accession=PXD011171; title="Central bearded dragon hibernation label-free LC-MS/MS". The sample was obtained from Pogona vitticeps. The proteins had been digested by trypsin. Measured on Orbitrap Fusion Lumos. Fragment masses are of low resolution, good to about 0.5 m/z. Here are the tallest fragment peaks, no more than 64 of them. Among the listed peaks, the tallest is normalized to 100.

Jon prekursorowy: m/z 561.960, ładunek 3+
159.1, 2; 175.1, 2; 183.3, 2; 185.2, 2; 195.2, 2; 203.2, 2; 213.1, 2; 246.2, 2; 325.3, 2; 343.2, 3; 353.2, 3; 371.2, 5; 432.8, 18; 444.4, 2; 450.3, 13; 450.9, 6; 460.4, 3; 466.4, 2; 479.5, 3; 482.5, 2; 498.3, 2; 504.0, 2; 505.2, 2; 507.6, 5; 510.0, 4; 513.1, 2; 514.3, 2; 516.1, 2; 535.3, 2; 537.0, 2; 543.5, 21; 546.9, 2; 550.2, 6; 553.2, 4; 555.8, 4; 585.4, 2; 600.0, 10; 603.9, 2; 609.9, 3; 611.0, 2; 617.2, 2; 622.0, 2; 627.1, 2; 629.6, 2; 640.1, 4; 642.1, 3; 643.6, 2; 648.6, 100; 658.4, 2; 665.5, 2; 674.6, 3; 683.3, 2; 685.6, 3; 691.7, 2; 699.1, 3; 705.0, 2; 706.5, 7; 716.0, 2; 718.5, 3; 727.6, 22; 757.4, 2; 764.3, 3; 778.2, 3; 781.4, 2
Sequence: ETGTPLADTPTRPATR
Conf.: high, 99%
Modified residues: none
Elemental formula: C70H118N22O26
Theoretical neutral mass: 1682.8588 Da
Intensity explained: 59%
Backbone bonds with an ion: 8 of 15
Protein's organism: Pogona vitticeps
Observed mass: 1682.858 Da
What each peak is:
- y(12)^2, 648.6
- y(14)^2, 727.6
- y(10)^2, 543.5
- y(12)^3, 432.8
- y(8)^2, 450.3
- y(11)^2, 600.0
- b(4)-H2O, 371.2
- y(13)^2, 699.1
- y(15)^2, 778.2
- b(2)-H2O, 213.1
- b(14)^2, 705.0